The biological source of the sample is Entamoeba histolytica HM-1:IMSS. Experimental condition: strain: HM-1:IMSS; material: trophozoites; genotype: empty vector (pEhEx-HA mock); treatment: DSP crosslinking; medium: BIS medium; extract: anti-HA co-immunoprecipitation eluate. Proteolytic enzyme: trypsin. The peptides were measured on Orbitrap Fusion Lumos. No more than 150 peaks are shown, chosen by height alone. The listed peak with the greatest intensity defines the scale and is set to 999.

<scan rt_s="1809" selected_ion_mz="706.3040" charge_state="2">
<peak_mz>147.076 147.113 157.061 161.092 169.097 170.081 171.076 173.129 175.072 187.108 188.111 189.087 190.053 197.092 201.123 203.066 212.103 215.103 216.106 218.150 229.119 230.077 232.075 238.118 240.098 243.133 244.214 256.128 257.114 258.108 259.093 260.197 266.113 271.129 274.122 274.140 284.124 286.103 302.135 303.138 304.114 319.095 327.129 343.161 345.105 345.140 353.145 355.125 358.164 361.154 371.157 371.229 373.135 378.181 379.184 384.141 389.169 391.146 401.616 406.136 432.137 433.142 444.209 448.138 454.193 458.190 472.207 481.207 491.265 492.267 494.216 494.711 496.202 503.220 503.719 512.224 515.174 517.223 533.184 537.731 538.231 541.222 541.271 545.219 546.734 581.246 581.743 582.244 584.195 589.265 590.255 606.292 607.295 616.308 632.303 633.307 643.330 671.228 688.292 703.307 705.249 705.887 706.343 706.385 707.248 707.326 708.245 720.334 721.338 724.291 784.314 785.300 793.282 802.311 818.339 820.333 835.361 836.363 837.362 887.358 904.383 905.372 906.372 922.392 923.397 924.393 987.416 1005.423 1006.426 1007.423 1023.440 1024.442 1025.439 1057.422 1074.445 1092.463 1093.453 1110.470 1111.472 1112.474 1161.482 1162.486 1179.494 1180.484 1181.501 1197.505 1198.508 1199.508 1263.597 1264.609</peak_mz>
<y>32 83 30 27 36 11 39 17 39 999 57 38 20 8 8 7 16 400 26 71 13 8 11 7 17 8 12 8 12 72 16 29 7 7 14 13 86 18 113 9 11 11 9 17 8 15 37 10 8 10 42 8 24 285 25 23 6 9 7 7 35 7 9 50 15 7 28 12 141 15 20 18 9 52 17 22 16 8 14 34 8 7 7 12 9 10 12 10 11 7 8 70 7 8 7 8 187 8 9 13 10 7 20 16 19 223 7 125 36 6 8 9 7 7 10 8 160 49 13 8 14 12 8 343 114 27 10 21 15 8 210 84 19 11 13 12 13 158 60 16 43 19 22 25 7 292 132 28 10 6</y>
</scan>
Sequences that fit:
- DVSSTSDNDIC[Carbamidomethyl]AK (almost certain, 99%)
Modifications: carbamidomethylation on C11
Elemental formula: C54H90N16O26S
Precursor error: +0.1 ppm
Protein match: Galactose-specific adhesin 170kD subunit, putative (EHI_042370, B1N559)
Location: 760-772
Protein's organism: Entamoeba histolytica
Precursor neutral mass: 1410.593 Da
Order taken from the database: D1-V2
Labelled peaks:
int. SS-CO: 147.076
y1: 147.113
int. SS-H2O: 157.061
int. ST-CO: 161.092
int. ST-H2O: 171.076
int. SS: 175.072
a2: 187.108
a2 isotope: 188.111
int. ST: 189.087
b2-H2O: 197.092
y2-NH3: 201.123
int. SD: 203.066
b2: 215.103
b2 isotope: 216.106
y2: 218.150
int. DI: 229.119
int. DN: 230.077
int. C[Carbamidomethyl]A: 232.075
int. IC[Carbamidomethyl]: 274.122
a3: 274.140
b3-H2O: 284.124
int. TSD-H2O: 286.103
b3: 302.135
b3 isotope: 303.138
int. TSD: 304.114
int. NDI: 343.161
int. DND: 345.105
y3-NH3: 361.154
b4-H2O: 371.157
y3: 378.181
y3 isotope: 379.184
b4: 389.169
int. STSD: 391.146
int. SDND: 432.137
int. SDND isotope: 433.142
int. DNDI: 458.190
b5-H2O: 472.207
y4: 491.265
y4 isotope: 492.267
y9-H2O(2+): 503.220
y9-H2O(2+) isotope: 503.719
y9(2+): 512.224
y10-H2O(2+): 546.734
y5-NH3: 589.265
y11-H2O(2+): 590.255
y5: 606.292
y5 isotope: 607.295
y6-NH3: 703.307
y6: 720.334
y6 isotope: 721.338
y7-NH3: 818.339
y7: 835.361
y7 isotope: 836.363
y7 2nd isotope: 837.362
y8-H2O: 904.383
y8-NH3: 905.372
y8-NH3 isotope: 906.372
y8: 922.392
y8 isotope: 923.397
y8 2nd isotope: 924.393
y9-H2O: 1005.423
y9-H2O isotope: 1006.426
y9-H2O 2nd isotope: 1007.423
y9: 1023.440
y9 isotope: 1024.442
y9 2nd isotope: 1025.439
y10-H2O: 1092.463
y10-NH3: 1093.453
y10: 1110.470
y10 isotope: 1111.472
y10 2nd isotope: 1112.474
y11-H2O: 1179.494
y11-NH3: 1180.484
y11: 1197.505
y11 isotope: 1198.508
y11 2nd isotope: 1199.508